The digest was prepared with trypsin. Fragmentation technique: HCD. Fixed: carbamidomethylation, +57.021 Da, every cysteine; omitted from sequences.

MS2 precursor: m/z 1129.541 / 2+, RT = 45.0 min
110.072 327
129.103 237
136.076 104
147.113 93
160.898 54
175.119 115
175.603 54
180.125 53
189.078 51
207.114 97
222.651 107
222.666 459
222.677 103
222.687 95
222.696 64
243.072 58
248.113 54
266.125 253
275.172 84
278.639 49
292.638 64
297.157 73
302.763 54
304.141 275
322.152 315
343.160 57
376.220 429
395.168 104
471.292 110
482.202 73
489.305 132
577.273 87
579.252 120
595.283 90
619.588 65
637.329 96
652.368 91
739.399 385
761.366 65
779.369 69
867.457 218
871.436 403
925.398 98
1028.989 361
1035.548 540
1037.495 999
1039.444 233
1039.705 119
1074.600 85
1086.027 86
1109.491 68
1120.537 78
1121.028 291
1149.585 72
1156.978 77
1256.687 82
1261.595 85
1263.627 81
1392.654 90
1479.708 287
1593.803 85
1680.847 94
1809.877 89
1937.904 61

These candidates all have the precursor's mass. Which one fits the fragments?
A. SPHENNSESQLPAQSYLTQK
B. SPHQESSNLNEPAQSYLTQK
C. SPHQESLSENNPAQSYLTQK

The answer is C.

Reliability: confident
Interpreted peaks: 110.07 [immonium H], 129.10 [y1-H2O], 136.08 [immonium Y], 147.11 [y1], 266.13 [internal HQ], 275.17 [y2], 297.16 [internal PAQ], 304.14 [b3-H2O], 322.15 [b3], 376.22 [y3], 395.17 [internal HQE], 471.29 [y4-H2O], 482.20 [internal HQES], 489.31 [y4], 579.25 [b5], 652.37 [y5], 739.40 [y6], 761.37 [b7-H2O], 779.37 [b7], 867.46 [y7], 1028.99 [y18-NH3++], 1035.55 [y9], 1037.50 [y18++], 1086.03 [y19++], 1109.49 [b10], 1120.54 [precursor-H2O++], 1121.03 [precursor-NH3++], 1149.59 [y10], 1263.63 [y11], 1479.71 [y13]